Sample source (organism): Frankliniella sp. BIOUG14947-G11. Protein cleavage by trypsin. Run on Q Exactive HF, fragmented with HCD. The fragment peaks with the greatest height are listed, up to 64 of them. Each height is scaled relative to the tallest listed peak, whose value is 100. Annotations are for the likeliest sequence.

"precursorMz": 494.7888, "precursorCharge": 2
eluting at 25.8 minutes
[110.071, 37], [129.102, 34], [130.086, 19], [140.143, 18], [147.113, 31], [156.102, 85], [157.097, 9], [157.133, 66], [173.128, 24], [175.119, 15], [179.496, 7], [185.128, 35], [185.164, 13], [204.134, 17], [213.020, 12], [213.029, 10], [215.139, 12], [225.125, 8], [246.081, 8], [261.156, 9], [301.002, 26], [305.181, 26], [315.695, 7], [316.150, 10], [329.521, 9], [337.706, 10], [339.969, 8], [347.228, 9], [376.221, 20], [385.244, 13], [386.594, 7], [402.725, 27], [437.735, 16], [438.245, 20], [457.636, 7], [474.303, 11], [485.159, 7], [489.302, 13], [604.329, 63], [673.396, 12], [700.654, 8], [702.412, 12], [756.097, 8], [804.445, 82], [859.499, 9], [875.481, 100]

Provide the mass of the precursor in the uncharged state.
The expression (m/z − 1.00728) × 2 evaluates to 987.563 Da.

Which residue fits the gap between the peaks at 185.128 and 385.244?
They sit 200.116 apart, and that matches lysine (K) with lactylation (residue mass 200.116).

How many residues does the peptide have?
9 residues.

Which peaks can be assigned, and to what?
y1 +K (147.11), y2 +G (204.13), y3 +T (305.18), y4 +A (376.22), y5 +I (489.30), y6 +D (604.33), y7 +K[Lactyl] (804.45), y7^2 (402.73), y8 +A (875.48), y8^2 (438.25), b2 +IA (185.13), b3 +K[Lactyl] (385.24), y1-H2O (129.10), y1-NH3 (130.09), a2 (157.13), internal K[Lactyl]D (316.15)

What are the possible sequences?
IAK[Lactyl]DIATGK (fairly high, 90%)

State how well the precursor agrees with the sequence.
The m/z should be 494.7873 in theory, so the error is +3.0 ppm.

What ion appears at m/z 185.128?
m/z 185.128 represents b2, namely the first 2 residues (IA), charge 1+.